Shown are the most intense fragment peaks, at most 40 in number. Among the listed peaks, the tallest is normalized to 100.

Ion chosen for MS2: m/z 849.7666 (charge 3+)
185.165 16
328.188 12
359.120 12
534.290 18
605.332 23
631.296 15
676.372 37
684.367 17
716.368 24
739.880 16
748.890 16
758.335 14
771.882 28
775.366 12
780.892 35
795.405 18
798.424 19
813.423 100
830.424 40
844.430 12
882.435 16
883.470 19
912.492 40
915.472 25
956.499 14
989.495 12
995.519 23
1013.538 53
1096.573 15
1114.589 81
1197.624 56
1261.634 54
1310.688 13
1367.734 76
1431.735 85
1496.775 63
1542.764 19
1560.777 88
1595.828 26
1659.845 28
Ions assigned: 534.290 y5 | 605.332 y6 +A | 676.372 y7 +A | 813.423 y8 +H | 912.492 y9 +V | 1013.538 y10 +T | 1114.589 y11 +T | 1261.634 y12 +M(ox) | 1431.735 y14 +GL | 716.368 y14²⁺ | 1560.777 y15 +E | 780.892 y15²⁺ | 1659.845 y16 +V | 830.424 y16²⁺ | 915.472 y18²⁺ +GL | 328.188 b3 +VID | 775.366 b7 | 795.405 y8-H2O | 995.519 y10-H2O | 1096.573 y11-H2O | 1197.624 y12-CH4SO | 1367.734 y14-CH4SO | 684.367 y14-CH4SO²⁺ | 1496.775 y15-CH4SO | 1542.764 y15-H2O | 748.890 y15-CH4SO²⁺ | 771.882 y15-H2O²⁺ | 798.424 y16-CH4SO²⁺ | 758.335 b7-NH3 | 185.165 a2 | 359.120 int(DEN)
Candidates, best first: {"VIDENFGLVEGLM(ox)TTVHAATGTQK": 0.99}
Molecular formula: C110H179N29O38S; Calculated monoisotopic mass: 2546.2687 Da; Precursor mass error: +3.7 ppm; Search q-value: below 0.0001; From protein: Glyceraldehyde-3-phosphate dehydrogenase (BN1205_016300, V5BMS8); Position in protein: 809-832; Residues the ladder does not order: V1-D3, E4-F6, G11-L12, T20-K24

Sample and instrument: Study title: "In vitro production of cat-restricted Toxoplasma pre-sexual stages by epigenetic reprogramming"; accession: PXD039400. Species listed for the study: Homo sapiens and Toxoplasma gondii RH. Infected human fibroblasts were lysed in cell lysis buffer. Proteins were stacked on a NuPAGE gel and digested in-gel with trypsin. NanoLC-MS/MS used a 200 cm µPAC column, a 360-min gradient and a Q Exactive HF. Recorded for this sample: strain: RH AP2XII-1 mAID / AP2XI-2 mAID; material: infected human foreskin fibroblast cells; genotype: AP2XII-1 and AP2XI-2 conditional double knockdown (auxin-inducible degron); treatment: indole-3-acetic acid (AP2 depletion); time: 48 h; medium: DMEM with 10% fetal bovine serum. The digestion used trypsin. Instrument = Q Exactive HF.